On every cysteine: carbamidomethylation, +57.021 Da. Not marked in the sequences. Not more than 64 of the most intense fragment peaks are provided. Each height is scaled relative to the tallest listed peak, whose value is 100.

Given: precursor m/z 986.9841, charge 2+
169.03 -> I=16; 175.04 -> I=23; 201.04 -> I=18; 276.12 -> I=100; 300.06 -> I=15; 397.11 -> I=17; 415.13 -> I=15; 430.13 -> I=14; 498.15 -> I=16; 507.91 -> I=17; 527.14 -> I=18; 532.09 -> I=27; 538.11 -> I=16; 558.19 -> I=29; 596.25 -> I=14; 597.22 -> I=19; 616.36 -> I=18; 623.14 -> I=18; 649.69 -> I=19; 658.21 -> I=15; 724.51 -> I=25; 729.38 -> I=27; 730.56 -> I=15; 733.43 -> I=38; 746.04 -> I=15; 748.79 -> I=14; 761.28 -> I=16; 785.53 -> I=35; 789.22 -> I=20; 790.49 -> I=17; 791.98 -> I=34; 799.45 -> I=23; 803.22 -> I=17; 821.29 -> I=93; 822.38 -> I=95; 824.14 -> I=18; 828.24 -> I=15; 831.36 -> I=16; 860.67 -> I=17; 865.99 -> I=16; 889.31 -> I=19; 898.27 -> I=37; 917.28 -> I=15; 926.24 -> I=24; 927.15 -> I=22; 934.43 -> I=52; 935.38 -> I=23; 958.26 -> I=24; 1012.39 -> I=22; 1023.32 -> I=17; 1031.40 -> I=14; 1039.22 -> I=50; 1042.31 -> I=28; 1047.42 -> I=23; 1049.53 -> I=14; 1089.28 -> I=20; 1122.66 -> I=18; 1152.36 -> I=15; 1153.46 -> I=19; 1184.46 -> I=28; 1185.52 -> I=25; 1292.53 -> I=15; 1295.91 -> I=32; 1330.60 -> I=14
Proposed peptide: TSDLDQEHIIPSVFDTR
Reliability: 99%
Mass error: -0.1 ppm; Share of listed intensity explained: 38%; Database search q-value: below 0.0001; Precursor neutral mass: 1971.954 Da; Stretches of unproven order: T1-D5, Q6-E7, P11-V13
Ions assigned: [(175.04, "y(1)"), (276.12, "y(2)"), (532.09, "b(5)"), (538.11, "y(4)"), (761.28, "a(7)"), (789.22, "b(7)"), (791.98, "b(14)^2"), (821.29, "y(7)"), (898.27, "a(8)"), (926.24, "b(8)"), (934.43, "y(8)"), (935.38, "y(8) isotope"), (1039.22, "b(9)"), (1047.42, "y(9)"), (1152.36, "b(10)"), (1184.46, "y(10)"), (1185.52, "y(10) isotope")]

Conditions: The sample under study is from Trichodesmium erythraeum IMS101. Sample details: strain: IMS101. Digested with trypsin. Instrument: Orbitrap Fusion. Fragment m/z values are accurate only to about 0.5.